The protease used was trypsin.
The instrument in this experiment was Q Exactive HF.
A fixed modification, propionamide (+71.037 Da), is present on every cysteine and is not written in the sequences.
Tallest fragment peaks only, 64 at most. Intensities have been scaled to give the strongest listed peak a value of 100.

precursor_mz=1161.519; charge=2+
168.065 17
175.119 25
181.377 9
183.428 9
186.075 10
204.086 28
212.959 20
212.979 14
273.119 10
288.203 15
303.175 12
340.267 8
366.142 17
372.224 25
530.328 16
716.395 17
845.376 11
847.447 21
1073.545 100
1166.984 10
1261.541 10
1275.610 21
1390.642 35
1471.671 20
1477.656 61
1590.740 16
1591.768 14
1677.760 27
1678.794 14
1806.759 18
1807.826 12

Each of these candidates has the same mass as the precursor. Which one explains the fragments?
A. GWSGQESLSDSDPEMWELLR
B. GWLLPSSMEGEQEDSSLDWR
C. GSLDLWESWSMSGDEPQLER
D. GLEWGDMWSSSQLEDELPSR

Answer: A
b and y ions that find a matching peak: 11 for A, 1 for B, 1 for C and 2 for D.

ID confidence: 99%
Fragment matches:
y8: 1073.545
y12: 1477.656
y11: 1390.642
y14: 1677.760
y1: 175.119
y10: 1275.610
y6: 847.447
y4: 530.328
y13: 1590.740
y2: 288.203
b8: 845.376
internal SGQ: 273.119